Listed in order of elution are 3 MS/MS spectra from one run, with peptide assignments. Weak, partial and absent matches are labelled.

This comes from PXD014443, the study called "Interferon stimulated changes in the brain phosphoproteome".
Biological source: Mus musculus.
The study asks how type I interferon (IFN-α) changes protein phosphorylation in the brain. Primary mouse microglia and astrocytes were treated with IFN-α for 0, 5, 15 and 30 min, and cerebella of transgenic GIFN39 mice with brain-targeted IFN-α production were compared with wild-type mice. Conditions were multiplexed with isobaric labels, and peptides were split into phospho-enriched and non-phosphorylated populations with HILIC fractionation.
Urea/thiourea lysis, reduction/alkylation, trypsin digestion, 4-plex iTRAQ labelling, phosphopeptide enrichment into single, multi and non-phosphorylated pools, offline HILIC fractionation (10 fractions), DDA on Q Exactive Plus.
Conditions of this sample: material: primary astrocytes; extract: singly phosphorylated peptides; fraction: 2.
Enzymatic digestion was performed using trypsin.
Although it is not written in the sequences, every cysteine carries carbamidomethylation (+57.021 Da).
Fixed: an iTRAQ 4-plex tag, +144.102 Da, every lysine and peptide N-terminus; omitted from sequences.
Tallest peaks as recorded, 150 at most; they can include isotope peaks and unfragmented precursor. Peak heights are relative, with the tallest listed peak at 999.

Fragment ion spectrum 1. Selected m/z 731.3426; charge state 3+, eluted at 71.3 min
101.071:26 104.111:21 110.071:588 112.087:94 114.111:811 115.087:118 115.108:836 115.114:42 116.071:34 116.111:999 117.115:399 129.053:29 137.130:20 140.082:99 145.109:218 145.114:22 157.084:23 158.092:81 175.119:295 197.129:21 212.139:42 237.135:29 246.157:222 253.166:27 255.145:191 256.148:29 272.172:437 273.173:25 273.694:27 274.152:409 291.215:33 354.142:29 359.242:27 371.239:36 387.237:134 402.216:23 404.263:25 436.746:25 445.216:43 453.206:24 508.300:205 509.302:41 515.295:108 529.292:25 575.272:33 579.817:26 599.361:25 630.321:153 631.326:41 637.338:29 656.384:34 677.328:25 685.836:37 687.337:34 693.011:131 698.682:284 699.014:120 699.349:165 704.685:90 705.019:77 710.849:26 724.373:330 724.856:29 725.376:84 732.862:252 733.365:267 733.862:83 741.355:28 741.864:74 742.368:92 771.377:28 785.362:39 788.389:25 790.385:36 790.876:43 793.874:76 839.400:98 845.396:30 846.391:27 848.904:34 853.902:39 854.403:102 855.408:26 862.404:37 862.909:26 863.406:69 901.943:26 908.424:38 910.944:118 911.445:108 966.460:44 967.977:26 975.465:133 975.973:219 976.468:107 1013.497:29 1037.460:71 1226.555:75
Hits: {"EIQN[+0.9840]GT[+79.9663]LRESDSEHVPR": 0.90}
Calculated monoisotopic mass: 2191.0028 Da
Error: +1.4 ppm
Protein: Kinectin (Ktn1, Q61595)
Residues: 66-82
Observed mass: 2191.006 Da
Residues whose order the peaks leave open: T6-S10
Fragment assignments: immonium Q (101.071), immonium H (110.071), immonium R-NH3 (112.087), reporter (114.111), reporter (115.108), reporter (115.114), reporter (116.111), reporter (117.115), whole tag (145.109), y1-NH3 (158.092), y1 (175.119), internal VP (197.129), internal HV (237.135), a1 (246.157), y2-NH3 (255.145), y2-NH3 13C (256.148), y2 (272.172), y2 13C (273.173), b1 (274.152), internal SEH (354.142), a2 (359.242), y3 (371.239), b2 (387.237), internal SEHV (453.206), y4 (508.300), y4 13C (509.302), b3 (515.295), b4 (630.321), b4 13C (631.326), y5 (637.338), b11-H3PO4(2+) (685.836), b5 (687.337), precursor-H3PO4(3+) (698.682), precursor-H3PO4(3+) 13C (699.014), precursor-H3PO4(3+) 13C2 (699.349), y6 (724.373), y6 13C (725.376), b13-H3PO4(2+) (793.874), y7 (839.400), y15-H3PO4(2+) (854.403), b14-H3PO4(2+) (862.404), b14-H3PO4(2+) 13C (862.909), y8-H2O (908.424), y16-H3PO4(2+) (910.944), y16-H3PO4(2+) 13C (911.445), y9-H2O (1037.460)

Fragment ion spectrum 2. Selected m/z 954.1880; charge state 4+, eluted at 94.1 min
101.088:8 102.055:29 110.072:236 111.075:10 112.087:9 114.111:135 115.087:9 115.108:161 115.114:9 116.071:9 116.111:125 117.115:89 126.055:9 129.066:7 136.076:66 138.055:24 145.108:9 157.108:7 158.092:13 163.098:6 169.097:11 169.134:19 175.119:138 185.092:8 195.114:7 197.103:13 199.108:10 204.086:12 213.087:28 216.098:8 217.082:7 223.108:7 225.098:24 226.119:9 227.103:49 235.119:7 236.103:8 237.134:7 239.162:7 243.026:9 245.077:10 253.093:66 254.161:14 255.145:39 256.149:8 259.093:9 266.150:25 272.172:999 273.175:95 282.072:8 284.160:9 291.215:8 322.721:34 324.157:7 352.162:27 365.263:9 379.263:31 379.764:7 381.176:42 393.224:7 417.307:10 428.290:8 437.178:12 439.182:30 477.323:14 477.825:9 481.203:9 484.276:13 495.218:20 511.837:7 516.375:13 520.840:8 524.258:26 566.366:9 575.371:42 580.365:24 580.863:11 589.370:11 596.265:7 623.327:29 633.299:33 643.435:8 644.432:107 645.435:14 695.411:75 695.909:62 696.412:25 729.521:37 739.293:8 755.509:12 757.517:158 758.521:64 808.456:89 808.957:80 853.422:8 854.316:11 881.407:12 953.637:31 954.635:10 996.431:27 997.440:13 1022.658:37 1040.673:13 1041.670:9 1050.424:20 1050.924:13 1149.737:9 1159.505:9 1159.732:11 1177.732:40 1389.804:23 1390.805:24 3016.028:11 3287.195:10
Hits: {"KVQIPVSHPDPEPVS[+79.9663]DNEDDSYDEEVHDPR as its M+1 isotope": 0.55, "KVQIPVSHPDPEPVSDNEDDS[+79.9663]YDEEVHDPR as its M+1 isotope": 0.40}
The peaks do not settle the modification site.
Protein: Tight junction protein 1 (Tjp1, P39447)
Residues: 111-140
Observed mass: 3812.723 Da (M+1 peak)
Fragment assignments, assuming the first: immonium E (102.055), immonium H (110.072), immonium H 13C (111.075), immonium R-NH3 (112.087), reporter (114.111), reporter (115.108), reporter (115.114), reporter (116.111), reporter (117.115), immonium Y (136.076), whole tag (145.108), y1-H2O (157.108), y1-NH3 (158.092), y1 (175.119), internal PD-CO (185.092), internal SH-CO (197.103), internal PE-CO (199.108), internal PD (213.087), internal ED-CO (217.082), internal SH (225.098), internal PE (227.103), internal HP (235.119), internal VH (237.134), internal ED (245.077), internal HD (253.093), y2-H2O (254.161), y2-NH3 (255.145), y2-NH3 13C (256.149), internal EE (259.093), internal PVS-H2O (266.150), y2 (272.172), y2 13C (273.175), internal PVS (284.160), b3(2+) (322.721), internal PEP (324.157), internal VHD (352.162), b4(2+) (379.263), b4(2+) 13C (379.764), b1 (417.307), internal SHPD (437.178), internal PDPE (439.182), b6(2+) (477.323), b6(2+) 13C (477.825), internal EVHD (481.203), internal EEVH (495.218), b7-H2O(2+) (511.837), b2 (516.375), b7(2+) (520.840), y4 (524.258), b8-H2O(2+) (580.365), b8-H2O(2+) 13C (580.863), b8(2+) (589.370), y5 (623.327), internal PVSHPD (633.299), b3 (644.432), b3 13C (645.435), b10(2+) (695.411), b10(2+) 13C (695.909), b10(2+) 13C2 (696.412), a4 (729.521), b4 (757.517), b4 13C (758.521), b12(2+) (808.456), b12(2+) 13C (808.957), y7 (881.407), y8 (996.431), y8 13C (997.440), b7-H2O (1022.658), b7 (1040.673), b7 13C (1041.670), y18-H3PO4(2+) (1050.424), y18-H3PO4(2+) 13C (1050.924), a8 (1149.737), y9 (1159.505), b8 (1177.732), b10 (1389.804), b10 13C (1390.805)

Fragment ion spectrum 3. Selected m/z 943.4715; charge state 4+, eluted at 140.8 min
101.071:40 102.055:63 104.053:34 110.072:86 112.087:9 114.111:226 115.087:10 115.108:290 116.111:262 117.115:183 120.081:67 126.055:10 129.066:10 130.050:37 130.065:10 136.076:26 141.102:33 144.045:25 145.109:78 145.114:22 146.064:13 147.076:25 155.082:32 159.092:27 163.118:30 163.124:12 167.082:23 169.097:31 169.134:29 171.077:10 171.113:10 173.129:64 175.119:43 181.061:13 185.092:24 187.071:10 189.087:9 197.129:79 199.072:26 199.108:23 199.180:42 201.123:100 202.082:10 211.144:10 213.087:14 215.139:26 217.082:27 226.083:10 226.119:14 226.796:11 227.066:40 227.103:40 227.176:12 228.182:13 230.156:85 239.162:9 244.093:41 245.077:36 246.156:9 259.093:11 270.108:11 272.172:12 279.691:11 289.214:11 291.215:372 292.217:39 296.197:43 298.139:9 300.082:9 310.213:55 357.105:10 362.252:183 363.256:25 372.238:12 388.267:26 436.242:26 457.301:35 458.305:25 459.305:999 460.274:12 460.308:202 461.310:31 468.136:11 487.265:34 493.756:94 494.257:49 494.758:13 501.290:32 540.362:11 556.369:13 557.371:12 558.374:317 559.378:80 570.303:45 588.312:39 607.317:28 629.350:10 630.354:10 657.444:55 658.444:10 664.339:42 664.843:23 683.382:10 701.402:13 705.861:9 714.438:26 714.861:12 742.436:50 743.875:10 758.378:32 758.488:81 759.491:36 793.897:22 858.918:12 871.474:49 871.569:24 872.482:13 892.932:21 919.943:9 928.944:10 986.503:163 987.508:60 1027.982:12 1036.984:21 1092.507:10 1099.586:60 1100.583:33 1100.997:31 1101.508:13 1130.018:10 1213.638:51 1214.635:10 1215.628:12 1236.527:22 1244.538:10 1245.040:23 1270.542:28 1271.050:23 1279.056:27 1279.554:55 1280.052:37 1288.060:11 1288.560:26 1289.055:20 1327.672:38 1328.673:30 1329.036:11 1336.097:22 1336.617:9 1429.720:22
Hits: {"RAEQIEDINNTGTES[+79.9663]ASEEGDDSLLITVVPAK as its M+1 isotope": 0.75, "RAEQIEDINNTGTESAS[+79.9663]EEGDDSLLITVVPAK as its M+1 isotope": 0.10, "RAEQIEDINNTGT[+79.9663]ESASEEGDDSLLITVVPAK as its M+1 isotope": 0.05}
The peaks do not settle the modification site.
Protein: Nexilin (Nexn, Q7TPW1)
Residues: 82-113
Observed mass: 3769.857 Da (M+1 peak)
Fragment assignments, assuming the first: immonium Q (101.071), immonium E (102.055), immonium R-NH3 (112.087), reporter (114.111), reporter (115.108), reporter (116.111), reporter (117.115), internal PA-CO (141.102), whole tag (145.109), internal PA (169.097), internal VP-CO (169.134), internal SL-CO (173.129), internal EG (187.071), internal SE-CO (189.087), internal VP (197.129), internal SE-H2O (199.072), internal LL-CO (199.180), internal SL (201.123), internal IT (215.139), internal SE (217.082), internal ED-H2O (227.066), internal LL (227.176), y3(2+) (230.156), internal ED (245.077), internal EE (259.093), y4(2+) (279.691), y1 (291.215), y1 13C (292.217), internal VVP (296.197), y2 (362.252), y2 13C (363.256), b6(2+) (436.242), y3 (459.305), y3 13C (460.308), y3 13C2 (461.310), b7(2+) (493.756), b7(2+) 13C (494.257), b7(2+) 13C2 (494.758), b3 (501.290), y4-H2O (540.362), y4 (558.374), y4 13C (559.378), b9(2+) (607.317), b4 (629.350), b4 13C (630.354), y5 (657.444), y5 13C (658.444), b10(2+) (664.339), b10(2+) 13C (664.843), b11-H2O(2+) (705.861), a5 (714.438), b11(2+) (714.861), b5 (742.436), y6 (758.488), y6 13C (759.491), b13(2+) (793.897), b6 (871.474), y7 (871.569), b6 13C (872.482), b15-H3PO4(2+) (892.932), b7 (986.503), b7 13C (987.508), b8 (1099.586), b8 13C (1100.583), b19-H3PO4(2+) (1100.997), b19-H3PO4(2+) 13C (1101.508), b9 (1213.638), b9 13C (1214.635), b9 13C2 (1215.628), b22-H3PO4(2+) (1244.538), b22-H3PO4(2+) 13C (1245.040), b23-H3PO4(2+) (1288.060), b23-H3PO4(2+) 13C (1288.560), b23-H3PO4(2+) 13C2 (1289.055), b10 (1327.672), b10 13C (1328.673)